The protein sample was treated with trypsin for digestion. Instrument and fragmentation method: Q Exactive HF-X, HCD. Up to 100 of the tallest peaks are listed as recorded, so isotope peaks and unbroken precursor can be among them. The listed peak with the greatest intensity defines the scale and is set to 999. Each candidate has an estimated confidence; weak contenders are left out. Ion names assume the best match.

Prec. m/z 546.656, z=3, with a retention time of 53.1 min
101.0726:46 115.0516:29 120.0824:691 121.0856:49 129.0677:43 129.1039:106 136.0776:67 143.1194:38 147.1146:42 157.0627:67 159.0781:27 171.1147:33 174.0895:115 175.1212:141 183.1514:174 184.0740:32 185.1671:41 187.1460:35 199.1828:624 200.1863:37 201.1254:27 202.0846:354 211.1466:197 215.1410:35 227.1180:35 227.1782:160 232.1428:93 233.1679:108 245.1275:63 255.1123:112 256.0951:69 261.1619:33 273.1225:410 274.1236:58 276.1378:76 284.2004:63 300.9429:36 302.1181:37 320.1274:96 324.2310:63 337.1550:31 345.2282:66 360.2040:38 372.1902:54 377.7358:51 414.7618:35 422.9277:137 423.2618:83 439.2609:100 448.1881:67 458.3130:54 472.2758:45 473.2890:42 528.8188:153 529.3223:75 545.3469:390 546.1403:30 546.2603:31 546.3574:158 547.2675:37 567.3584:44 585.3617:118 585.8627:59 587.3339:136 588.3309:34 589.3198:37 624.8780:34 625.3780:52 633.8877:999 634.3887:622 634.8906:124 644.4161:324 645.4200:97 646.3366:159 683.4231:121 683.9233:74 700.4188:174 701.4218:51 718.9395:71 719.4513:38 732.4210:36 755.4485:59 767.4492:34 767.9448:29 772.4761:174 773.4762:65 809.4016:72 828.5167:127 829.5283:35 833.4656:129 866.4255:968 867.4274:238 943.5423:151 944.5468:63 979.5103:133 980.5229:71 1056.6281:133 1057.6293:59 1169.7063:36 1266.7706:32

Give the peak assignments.
ion	m/z
y1	175.1212
y3	360.2040
y4	473.2890
y5	587.3339
y6	700.4188
y7	828.5167
y7 2+	414.7618
y8	943.5423
y8 2+	472.2758
y9	1056.6281
y9 2+	528.8188
y10	1169.7063
y10 2+	585.3617
y11	1266.7706
y11 2+	633.8877
y12 2+	683.4231
y13 2+	718.9395
b2	202.0846
b3	273.1225
b4	372.1902
b14 2+	732.4210
y11-H2O 2+	624.8780
y11-NH3 2+	625.3780
b2-H2O	184.0740
b3-H2O	255.1123
b3-NH3	256.0951
a2	174.0895
a3	245.1275
PLL internal	324.2310
PLLD internal	439.2609
PLLDK internal	567.3584
b3 M+1	274.1236
y9 2+ M+1	529.3223
y10 2+ M+1	585.8627
y11 2+ M+1	634.3887
y11 2+ M+2	634.8906
y12 2+ M+1	683.9233
y6 M+1	701.4218
y8 M+1	944.5468
y9 M+1	1057.6293

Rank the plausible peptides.
NSAVPLLDKLNINAR, probability 99%
Likely co-fragmented peptide: DGFQVSLIGR, charge 2, m/z 546.30; its peaks: y2 232.1428, b3 320.1274, y3 345.2282, b4 448.1881, y4 458.3130, y5 545.3469, y6 644.4161, y7 772.4761